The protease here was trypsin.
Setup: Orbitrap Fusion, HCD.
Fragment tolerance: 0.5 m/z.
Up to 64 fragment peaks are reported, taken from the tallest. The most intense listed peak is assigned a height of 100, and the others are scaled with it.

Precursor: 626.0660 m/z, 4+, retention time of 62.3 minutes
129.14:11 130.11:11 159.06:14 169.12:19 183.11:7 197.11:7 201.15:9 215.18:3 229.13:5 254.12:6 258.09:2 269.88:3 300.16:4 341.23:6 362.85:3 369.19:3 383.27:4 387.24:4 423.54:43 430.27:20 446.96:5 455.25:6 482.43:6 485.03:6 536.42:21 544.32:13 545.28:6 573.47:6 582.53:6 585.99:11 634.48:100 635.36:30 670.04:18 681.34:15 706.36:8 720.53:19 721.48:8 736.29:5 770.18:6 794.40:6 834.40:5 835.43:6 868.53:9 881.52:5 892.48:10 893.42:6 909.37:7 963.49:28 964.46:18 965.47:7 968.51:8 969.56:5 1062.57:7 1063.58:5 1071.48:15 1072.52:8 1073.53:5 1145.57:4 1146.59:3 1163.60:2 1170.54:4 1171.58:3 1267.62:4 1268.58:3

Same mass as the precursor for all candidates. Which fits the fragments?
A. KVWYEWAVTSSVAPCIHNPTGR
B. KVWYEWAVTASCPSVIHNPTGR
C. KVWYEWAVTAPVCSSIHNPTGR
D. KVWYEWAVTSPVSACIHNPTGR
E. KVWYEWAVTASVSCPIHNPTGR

C, that is, KVWYEWAVTAPVCSSIHNPTGR. Matched b and y ion counts: 18 for A, 21 for B, 27 for C, 20 for D and 20 for E.

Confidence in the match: secure, 99%
Marked peaks: y12++ 634.48; y12+++ 423.54; b7+ 963.49; y10++ 536.42; y4+ 430.27; y14++ 720.53; b7+ 13C 964.46; y13++ 670.04; y6+ 681.34; y10+ 1071.48; imm(W) 159.06; y5+ 544.32; y11++ 585.99; b6+ 892.48; y10+ 13C 1072.52; b5+ 706.36; y9+ 968.51; b8+ 1062.57; b6+ 13C 893.42; b7++ 482.43; y6++ 341.23; y5+ 13C 545.28; y7+ 794.40; y9+ 13C 969.56; b8+ 13C 1063.58; y8+ 881.52; y12+ 1267.62; b9-H2O+ 1145.57; y11+ 1170.54; y2-NH3+ 215.18; y11+ 13C 1171.58; y12+ 13C 1268.58; b9+ 1163.60